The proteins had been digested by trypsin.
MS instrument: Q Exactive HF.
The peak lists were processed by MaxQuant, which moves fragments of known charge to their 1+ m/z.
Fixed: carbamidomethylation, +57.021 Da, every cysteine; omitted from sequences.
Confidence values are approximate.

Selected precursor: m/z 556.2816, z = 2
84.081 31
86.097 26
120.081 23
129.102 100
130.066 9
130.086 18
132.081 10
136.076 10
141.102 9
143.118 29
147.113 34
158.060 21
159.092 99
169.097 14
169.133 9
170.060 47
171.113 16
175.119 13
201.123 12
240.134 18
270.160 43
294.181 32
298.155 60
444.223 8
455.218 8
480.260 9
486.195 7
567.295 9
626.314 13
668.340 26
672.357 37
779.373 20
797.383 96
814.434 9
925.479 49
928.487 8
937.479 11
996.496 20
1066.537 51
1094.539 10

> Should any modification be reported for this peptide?
No reportable modification.

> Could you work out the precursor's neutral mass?
1110.549 Da = 2 × (m/z − 1.00728).

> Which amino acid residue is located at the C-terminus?
Lysine, written K.

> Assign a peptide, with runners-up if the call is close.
{"WKETSWFK": "99%"}

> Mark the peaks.
Imm-K-NH3 at 84.081, Imm-F at 120.081, y1-H2O at 129.102, y1-NH3 at 130.086, y1 at 147.113, Imm-W at 159.092, y2 at 294.181, b2-NH3 at 298.155, b3 at 444.223, y3 at 480.260, y4 at 567.295, y5 at 668.340, y6-H2O at 779.373, y6 at 797.383, y7 at 925.479